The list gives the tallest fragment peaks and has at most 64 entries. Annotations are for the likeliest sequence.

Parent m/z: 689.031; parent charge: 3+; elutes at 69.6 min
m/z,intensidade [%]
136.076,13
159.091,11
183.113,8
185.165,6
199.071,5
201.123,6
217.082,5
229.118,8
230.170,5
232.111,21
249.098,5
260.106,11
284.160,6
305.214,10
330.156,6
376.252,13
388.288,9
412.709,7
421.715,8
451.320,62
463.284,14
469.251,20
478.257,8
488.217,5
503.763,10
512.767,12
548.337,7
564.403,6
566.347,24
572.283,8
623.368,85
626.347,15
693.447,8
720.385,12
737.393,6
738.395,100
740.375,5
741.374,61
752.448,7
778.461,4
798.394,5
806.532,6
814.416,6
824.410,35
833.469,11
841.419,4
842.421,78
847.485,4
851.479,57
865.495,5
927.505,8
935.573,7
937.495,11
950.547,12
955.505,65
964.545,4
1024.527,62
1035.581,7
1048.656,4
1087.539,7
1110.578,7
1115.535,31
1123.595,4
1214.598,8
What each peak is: 451.320: y1 +K(tmtpro); 566.347: y2 +D; 623.368: y3 +G; 738.395: y4 +D; 851.479: y5 +L; 950.547: y6 +V; 1110.578: y7 +C(cam); 376.252: b1 +(tmtpro)-A; 463.284: b2 +S; 626.347: b3 +Y; 741.374: b4 +D; 842.421: b5 +T; 955.505: b6 +L; 1115.535: b7 +C(cam); 1214.598: b8 +V; 548.337: y2-H2O; 720.385: y4-H2O; 833.469: y5-H2O; 824.410: b5-H2O; 937.495: b6-H2O; 927.505: a6; 1087.539: a7; 199.071: internal DT-H2O; 201.123: internal LD-CO; 217.082: internal DT; 229.118: internal LD; 232.111: internal C(cam)V-CO; 260.106: internal C(cam)V; 488.217: internal C(cam)VLD; 136.076: imm Y; 305.214: whole tag
Match: (tmtpro)-ASYDTLC(cam)VLDGDK(tmtpro)
Reliability: 99%
Cleavages seen: 12 of 12; Precursor neutral mass: 2064.071 Da

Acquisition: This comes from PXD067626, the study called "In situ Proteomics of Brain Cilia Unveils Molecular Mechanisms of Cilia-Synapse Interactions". The specimen is from Mus musculus. Conditions of this sample: extract: streptavidin-enriched biotinylated proteins; fraction: fraction 4. The sample was digested using trypsin. Method used for fragmentation: HCD.